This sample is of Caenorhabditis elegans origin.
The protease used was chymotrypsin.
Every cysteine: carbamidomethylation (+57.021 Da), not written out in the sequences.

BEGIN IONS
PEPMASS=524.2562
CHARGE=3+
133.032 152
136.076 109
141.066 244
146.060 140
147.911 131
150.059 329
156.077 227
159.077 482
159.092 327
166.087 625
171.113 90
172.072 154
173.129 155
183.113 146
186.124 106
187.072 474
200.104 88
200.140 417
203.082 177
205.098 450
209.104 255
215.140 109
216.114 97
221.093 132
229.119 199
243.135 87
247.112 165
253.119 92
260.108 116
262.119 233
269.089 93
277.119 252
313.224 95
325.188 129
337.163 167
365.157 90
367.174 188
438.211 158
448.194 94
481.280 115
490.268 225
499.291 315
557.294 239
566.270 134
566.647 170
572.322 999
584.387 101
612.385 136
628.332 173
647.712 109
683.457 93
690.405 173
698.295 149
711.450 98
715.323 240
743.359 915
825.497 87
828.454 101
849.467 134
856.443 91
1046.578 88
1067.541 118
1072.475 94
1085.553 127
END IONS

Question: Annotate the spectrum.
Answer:
150.059: y(1)
159.077: a(2)
187.072: b(2)
260.108: y(2)-18
313.224: internal AKI
337.163: internal QHA
367.174: internal TQH
438.211: internal TQHA
481.280: b(5)-18
499.291: b(5)
628.332: b(6)
698.295: y(6)-17
715.323: y(6)
743.359: b(7)
828.454: a(8)
856.443: b(8)
1067.541: b(10)-18
1072.475: y(9)
1085.553: b(10)

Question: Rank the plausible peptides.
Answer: GEAKIEDLTQHAQM
Chance of being right: 99%
Could also be: n/a

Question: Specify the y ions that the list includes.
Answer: y1, y6 and y9.

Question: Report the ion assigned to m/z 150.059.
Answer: At m/z 150.059: y(1), corresponding to the last residue (M), charge 1+.

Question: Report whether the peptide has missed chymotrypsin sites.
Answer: 1 altogether: after L8.